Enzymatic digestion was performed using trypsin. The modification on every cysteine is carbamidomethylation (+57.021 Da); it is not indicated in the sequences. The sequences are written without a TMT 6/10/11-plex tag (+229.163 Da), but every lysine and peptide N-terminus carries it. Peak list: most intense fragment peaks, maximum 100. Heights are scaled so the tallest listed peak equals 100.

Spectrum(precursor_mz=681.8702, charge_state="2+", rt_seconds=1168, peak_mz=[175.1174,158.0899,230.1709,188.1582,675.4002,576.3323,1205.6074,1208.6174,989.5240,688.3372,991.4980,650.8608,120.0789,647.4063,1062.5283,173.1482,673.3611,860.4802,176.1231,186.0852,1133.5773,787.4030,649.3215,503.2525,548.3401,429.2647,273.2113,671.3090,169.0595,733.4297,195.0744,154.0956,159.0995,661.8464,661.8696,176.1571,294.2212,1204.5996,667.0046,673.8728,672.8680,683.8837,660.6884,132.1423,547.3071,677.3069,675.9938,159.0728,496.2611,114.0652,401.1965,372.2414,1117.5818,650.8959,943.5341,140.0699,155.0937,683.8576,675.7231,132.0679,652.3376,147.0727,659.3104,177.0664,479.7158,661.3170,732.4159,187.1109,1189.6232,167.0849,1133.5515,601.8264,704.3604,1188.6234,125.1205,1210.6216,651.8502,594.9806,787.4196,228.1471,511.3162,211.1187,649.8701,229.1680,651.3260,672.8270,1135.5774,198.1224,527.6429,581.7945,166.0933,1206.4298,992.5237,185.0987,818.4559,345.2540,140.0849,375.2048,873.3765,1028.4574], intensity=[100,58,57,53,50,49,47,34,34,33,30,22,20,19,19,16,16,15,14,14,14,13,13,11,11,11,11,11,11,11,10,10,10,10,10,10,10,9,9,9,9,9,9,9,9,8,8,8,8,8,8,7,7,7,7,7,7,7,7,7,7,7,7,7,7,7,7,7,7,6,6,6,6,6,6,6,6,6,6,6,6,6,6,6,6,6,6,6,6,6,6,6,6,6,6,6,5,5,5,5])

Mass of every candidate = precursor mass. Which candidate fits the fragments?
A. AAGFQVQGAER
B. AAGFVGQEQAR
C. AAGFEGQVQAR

B
b and y ions matched to peaks: 10 for A, 15 for B and 11 for C.

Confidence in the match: almost certain, 99%
Marked peaks: 120.08 = F immonium; 158.09 = y1-NH3; 175.12 = y1; 176.12 = y1 13C; 228.15 = y2-H2O; 230.17 = cleaved tag; 273.21 = a1; 372.24 = b2; 429.26 = b3; 503.25 = y4; 548.34 = a4; 576.33 = b4; 647.41 = a5; 671.31 = y6-NH3; 672.87 = prec-H2O++; 673.36 = prec-NH3++; 675.40 = b5; 688.34 = y6; 732.42 = b6; 787.40 = y7; 860.48 = b7; 989.52 = b8; 991.50 = y9; 1062.53 = y10; 1117.58 = b9; 1188.62 = b10; 1189.62 = b10 13C